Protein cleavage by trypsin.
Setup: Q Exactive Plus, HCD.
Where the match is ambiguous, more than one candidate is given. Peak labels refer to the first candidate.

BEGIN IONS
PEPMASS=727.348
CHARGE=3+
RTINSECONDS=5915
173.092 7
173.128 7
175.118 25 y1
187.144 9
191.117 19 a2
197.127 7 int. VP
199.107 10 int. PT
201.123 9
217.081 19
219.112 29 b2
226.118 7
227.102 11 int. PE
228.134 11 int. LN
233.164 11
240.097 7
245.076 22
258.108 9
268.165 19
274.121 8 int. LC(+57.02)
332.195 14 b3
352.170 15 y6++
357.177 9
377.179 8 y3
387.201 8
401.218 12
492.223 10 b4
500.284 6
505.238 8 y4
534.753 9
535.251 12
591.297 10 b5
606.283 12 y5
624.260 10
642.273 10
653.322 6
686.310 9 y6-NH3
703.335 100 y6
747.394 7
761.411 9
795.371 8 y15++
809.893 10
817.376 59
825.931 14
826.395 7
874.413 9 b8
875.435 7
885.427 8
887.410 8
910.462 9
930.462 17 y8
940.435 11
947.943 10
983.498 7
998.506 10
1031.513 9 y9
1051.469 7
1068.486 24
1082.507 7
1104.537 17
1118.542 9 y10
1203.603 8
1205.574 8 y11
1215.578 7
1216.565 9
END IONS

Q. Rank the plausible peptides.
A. AFLC(+57.02)VPEGTSSTLNPTQSDR, very high